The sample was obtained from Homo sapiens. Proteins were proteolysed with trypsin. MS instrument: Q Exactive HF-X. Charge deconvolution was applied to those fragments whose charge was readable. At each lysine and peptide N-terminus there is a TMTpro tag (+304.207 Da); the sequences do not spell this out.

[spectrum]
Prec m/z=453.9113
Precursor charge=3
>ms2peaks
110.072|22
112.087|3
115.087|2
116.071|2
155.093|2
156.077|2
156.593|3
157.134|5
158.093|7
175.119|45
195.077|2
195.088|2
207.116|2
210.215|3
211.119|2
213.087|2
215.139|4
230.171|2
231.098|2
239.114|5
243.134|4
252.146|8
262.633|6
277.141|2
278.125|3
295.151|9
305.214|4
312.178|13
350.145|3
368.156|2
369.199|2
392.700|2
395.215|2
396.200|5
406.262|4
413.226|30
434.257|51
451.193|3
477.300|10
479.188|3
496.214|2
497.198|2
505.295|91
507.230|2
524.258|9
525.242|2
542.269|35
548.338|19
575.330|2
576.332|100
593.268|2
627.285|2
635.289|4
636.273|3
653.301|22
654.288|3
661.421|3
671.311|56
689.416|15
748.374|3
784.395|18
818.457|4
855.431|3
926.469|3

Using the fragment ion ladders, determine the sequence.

The precursor is at m/z 453.9113, its charge is 3+, and its neutral mass is 1358.712 Da.

The y series goes from the C-terminus, and its starting value is water plus a proton (19.018):
y1 175.119: +156.101 = R
y2 312.178: +137.059 = H
y3 413.226: +101.048 = T
y4 542.269: +129.043 = E
y5 671.311: +129.042 = E
y6 784.395: +113.084 = L/I
y7 855.431: +71.036 = A
y8 926.469: +71.038 = A
How far from the last y ion to MH+? 433.25 = E with the terminal +304.21

b series, N-terminal residue first, counted from a proton (1.007):
b1 434.257: +433.250 = E with the terminal +304.21
b2 505.295: +71.038 = A
b3 576.332: +71.037 = A
b4 689.416: +113.084 = L/I
b5 818.457: +129.041 = E

The matched peptide reads EAALEETHR and has a calculated mass of 1358.711 Da. These steps cannot tell L from I.

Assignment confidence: 99%
Fragment annotation: 175.119 = y1, 312.178 = y2, 156.593 = y2(2+), 413.226 = y3, 207.116 = y3(2+), 542.269 = y4, 671.311 = y5, 784.395 = y6, 392.700 = y6(2+), 855.431 = y7, 926.469 = y8, 434.257 = b1, 505.295 = b2, 576.332 = b3, 689.416 = b4, 818.457 = b5, 158.093 = y1-NH3, 295.151 = y2-NH3, 395.215 = y3-H2O, 396.200 = y3-NH3, 524.258 = y4-H2O, 525.242 = y4-NH3, 262.633 = y4-H2O(2+), 653.301 = y5-H2O, 654.288 = y5-NH3, 406.262 = a1, 477.300 = a2, 548.338 = a3, 661.421 = a4, 211.119 = internal TH-CO, 213.087 = internal ET-H2O, 215.139 = internal LE-CO, 231.098 = internal ET, 239.114 = internal TH, 243.134 = internal LE, 350.145 = internal ETH-H2O, 368.156 = internal ETH, 497.198 = internal EETH, 110.072 = Imm-H, 112.087 = Imm-R-NH3, 305.214 = tag ion